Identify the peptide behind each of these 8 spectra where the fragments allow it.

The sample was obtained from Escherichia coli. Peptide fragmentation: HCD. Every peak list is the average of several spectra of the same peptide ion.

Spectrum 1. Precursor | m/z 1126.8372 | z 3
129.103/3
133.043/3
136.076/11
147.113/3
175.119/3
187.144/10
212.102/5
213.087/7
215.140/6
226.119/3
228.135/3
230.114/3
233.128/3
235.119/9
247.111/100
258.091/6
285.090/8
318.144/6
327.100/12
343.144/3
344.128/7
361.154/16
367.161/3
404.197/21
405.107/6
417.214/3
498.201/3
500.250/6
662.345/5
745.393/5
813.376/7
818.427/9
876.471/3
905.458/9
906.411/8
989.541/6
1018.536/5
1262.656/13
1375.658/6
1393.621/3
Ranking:
#1 TIPHLWQIC(cam)EDMTEVC(cam)PDATMLNYVNPM - very likely
Theoretical neutral mass: 3377.4899 Da
Bond coverage: 5 of 27
From protein: Alpha-galactosidase (melA, P06720)
Fragment assignments:
133.043: Imm-C(cam)
136.076: Imm-Y
187.144: a2
212.102: internal-NP
213.087: internal-PD
215.140: b2
228.135: internal-LN
235.119: internal-PH
247.111: y2
258.091: internal-C(cam)P
343.144: y3-H2O
344.128: y3-NH3
361.154: y3
405.107: internal-C(cam)ED
417.214: internal-ATML
662.345: internal-PHLWQ
813.376: b13^2
876.471: b7
1375.658: b11-H2O

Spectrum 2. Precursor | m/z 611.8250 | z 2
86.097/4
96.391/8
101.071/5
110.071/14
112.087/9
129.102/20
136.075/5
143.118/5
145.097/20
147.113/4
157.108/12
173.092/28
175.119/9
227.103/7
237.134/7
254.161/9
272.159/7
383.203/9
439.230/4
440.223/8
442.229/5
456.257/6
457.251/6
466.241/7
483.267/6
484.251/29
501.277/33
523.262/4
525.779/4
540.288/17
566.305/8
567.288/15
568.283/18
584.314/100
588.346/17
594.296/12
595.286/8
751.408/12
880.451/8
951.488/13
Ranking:
#1 TAVAEYPTKSR - near certain
Theoretical neutral mass: 1221.6354 Da
Bond coverage: 6 of 10
From protein: DNA gyrase subunit A (gyrA, P0AES4)
Fragment assignments:
112.087: Imm-R-NH3
136.075: Imm-Y
145.097: a2
157.108: y1-H2O
173.092: b2
175.119: y1
272.159: b3
525.779: y9^2
588.346: y5
751.408: y6
880.451: y7
951.488: y8

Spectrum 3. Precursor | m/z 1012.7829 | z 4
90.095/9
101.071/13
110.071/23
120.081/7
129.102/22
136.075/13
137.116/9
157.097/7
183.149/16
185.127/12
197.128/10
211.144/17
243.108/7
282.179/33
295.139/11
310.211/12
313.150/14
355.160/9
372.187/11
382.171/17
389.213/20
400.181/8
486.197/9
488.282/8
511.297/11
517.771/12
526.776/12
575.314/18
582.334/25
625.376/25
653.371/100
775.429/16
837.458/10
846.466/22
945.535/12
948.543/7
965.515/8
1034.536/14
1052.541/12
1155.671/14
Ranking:
#1 SRAPVAAPSQSVATGAVNEIHTSPYSKDAPLVASLSVNQK - very likely
Theoretical neutral mass: 4047.1025 Da
Bond coverage: 13 of 39
From protein: Sulfite reductase [NADPH] flavoprotein alpha-component (cysJ, P38038)
Fragment assignments:
101.071: Imm-Q
110.071: Imm-H
129.102: y1-H2O
136.075: Imm-Y
183.149: internal-PL-CO
197.128: internal-PV
211.144: internal-PL
243.108: internal-NQ
282.179: internal-APL
295.139: internal-PSQ-H2O
310.211: internal-PLV
313.150: internal-PSQ
372.187: y3-NH3
389.213: y3
400.181: internal-PSQS
488.282: y4
511.297: b5
517.771: b11-H2O^2
526.776: b11^2
575.314: y5
582.334: b6
625.376: a7
653.371: b7
775.429: y7
837.458: b9
846.466: y8
945.535: y9
965.515: b10
1034.536: b11-H2O
1052.541: b11
1155.671: y11

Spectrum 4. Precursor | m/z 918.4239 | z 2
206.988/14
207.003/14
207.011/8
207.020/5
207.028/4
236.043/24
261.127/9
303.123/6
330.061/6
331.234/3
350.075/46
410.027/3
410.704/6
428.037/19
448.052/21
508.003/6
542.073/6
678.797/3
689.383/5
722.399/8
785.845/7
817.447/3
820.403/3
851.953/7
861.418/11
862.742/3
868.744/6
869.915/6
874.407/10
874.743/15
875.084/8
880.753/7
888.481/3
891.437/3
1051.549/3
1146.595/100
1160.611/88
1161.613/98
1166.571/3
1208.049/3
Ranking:
#1 SSSHGDVDYAQASAELAK - very likely
Theoretical neutral mass: 1834.8333 Da
Bond coverage: 6 of 17
From protein: ATP synthase epsilon chain (atpC, P0A6E6)
Fragment assignments:
331.234: y3
689.383: y7
817.447: y8
888.481: y9
1051.549: y10
1166.571: y11

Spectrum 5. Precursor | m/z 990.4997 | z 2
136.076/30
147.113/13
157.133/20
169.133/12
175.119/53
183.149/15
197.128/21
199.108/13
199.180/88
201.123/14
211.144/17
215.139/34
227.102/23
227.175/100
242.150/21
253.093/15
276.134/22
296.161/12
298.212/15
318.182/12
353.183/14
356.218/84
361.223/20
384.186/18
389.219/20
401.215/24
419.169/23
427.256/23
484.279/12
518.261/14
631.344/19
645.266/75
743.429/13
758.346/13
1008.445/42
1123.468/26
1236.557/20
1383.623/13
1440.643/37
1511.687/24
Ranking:
#1 TELEAIN(deam)ALQGTFTVSER - toss-up
Fragment assignments:
175.119: y1

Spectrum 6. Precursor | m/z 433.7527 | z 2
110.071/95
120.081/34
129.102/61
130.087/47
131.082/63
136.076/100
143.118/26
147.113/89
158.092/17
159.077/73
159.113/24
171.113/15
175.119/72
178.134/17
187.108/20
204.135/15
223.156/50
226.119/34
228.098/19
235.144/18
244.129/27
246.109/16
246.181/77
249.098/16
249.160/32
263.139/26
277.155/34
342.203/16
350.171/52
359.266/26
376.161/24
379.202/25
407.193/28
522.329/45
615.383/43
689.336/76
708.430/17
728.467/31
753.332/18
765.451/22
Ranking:
#1 TGSVYIVK - near certain
Theoretical neutral mass: 865.4909 Da
Bond coverage: 7 of 7
From protein: Malate synthase G (glcB, P37330)
Fragment assignments:
129.102: y1-H2O
130.087: y1-NH3
131.082: a2
136.076: Imm-Y
147.113: y1
159.077: b2
226.119: internal-GSV-H2O
228.098: b3-H2O
244.129: internal-GSV
246.109: b3
246.181: y2
350.171: internal-SVY
359.266: y3
407.193: internal-GSVY
522.329: y4
708.430: y6
765.451: y7

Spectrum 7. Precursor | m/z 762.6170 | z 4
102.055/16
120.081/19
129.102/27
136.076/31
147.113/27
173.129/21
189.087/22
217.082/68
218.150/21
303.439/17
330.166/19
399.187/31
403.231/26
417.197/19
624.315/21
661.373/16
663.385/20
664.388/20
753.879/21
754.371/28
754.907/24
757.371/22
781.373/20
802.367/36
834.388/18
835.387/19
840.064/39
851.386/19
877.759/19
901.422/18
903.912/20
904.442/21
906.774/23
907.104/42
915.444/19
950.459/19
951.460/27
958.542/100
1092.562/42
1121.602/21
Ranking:
#1 TDLSLLNDLQQHC(cam)DFPM(ox)VNHAVHQAK - very likely
Theoretical neutral mass: 3046.4389 Da
Bond coverage: 11 of 25
Fragment assignments:
120.081: Imm-F
129.102: y1-H2O
147.113: y1
189.087: a2
217.082: b2
218.150: y2
330.166: b3
399.187: b4-H2O
417.197: b4
624.315: y11^2
802.367: y20^3
835.387: y14^2
840.064: y21^3
877.759: y22^3
901.422: b23^3
903.912: y15^2
906.774: y23^3
907.104: y23^3 isotope

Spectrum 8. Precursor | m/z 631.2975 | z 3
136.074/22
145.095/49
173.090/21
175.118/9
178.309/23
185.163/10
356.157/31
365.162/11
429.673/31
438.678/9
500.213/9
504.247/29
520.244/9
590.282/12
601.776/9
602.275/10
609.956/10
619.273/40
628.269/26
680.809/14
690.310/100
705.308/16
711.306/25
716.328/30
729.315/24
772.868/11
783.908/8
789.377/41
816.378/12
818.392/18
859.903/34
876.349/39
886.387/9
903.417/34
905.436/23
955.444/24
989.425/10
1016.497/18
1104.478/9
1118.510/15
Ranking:
#1 TASSLAN(deam)QYHIDSEQAR - very likely
Theoretical neutral mass: 1890.8708 Da
Bond coverage: 7 of 16
From protein: Exopolyphosphatase (ppx, P0AFL6)
Fragment assignments:
136.074: Imm-Y
145.095: a2
173.090: b2
175.118: y1
590.282: y5
705.308: y6
818.392: y7
955.444: y8
1118.510: y9